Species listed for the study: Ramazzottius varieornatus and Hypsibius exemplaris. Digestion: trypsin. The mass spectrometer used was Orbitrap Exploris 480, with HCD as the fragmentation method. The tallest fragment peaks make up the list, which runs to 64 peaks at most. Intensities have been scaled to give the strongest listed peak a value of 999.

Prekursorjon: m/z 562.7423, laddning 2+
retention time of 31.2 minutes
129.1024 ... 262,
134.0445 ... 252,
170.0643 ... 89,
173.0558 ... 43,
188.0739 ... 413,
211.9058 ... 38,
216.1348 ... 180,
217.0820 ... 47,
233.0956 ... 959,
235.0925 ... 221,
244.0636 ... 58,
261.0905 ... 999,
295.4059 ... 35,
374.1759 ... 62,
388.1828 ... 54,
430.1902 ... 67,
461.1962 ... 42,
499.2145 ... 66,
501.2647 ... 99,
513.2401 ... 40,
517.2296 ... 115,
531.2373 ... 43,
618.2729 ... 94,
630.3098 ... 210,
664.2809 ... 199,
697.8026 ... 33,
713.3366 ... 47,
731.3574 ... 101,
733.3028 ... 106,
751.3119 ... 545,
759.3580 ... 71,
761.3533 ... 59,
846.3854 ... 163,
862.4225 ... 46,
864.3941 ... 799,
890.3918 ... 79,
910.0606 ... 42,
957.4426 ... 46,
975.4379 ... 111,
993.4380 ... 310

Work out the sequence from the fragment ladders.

Precursor neutral mass is 1123.470 Da (m/z 562.7423, charge state 2+).

With water plus a proton (19.018) as the starting point, the y ladder from the C-terminus reads:
y1 134.0445: +115.0267 = D
y2 235.0925: +101.0480 = T
y(n) 664.2809: +429.1884 = unidentified residues
y(n) 751.3119: +87.0310 = S
y(n) 864.3941: +113.0822 = L/I
y(n) 993.4380: +129.0439 = E
End of the y ladder to MH+: 131.04 = M

b series, N-terminal end first, starting from the mass of a proton (1.007):
b2 261.0905: +260.0832 = a mass that would fit E + M
b3 374.1759: +113.0854 = L/I
b(n) 761.3533: +387.1774 = unidentified residues
b(n) 890.3918: +129.0385 = E
Going from the last b ion to the whole peptide (MH+ minus water): 216.07 = a mass that would fit D + T, or E + S

Joining the ladders at b 761.3533 and y 664.2809: 300.15 = unidentified residues

Sequence with mass gaps: MELS[gap 300.15]ETD. Read L as L or I.

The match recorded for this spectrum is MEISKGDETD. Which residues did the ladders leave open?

300.15 = KGD (calculated 300.143)
Whole peptide: calculated 1123.470 Da, measured 1123.470.

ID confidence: secure, 99%
Ion assignments:
mz,ion
134.0445,y1
235.0925,y2
664.2809,y6
751.3119,y7
864.3941,y8
993.4380,y9
261.0905,b2
374.1759,b3
761.3533,b7
890.3918,b8
217.0820,y2-H2O
733.3028,y7-H2O
846.3854,y8-H2O
233.0956,a2
173.0558,GD internal
216.1348,SK internal
388.1828,SKGD internal
430.1902,KGDE internal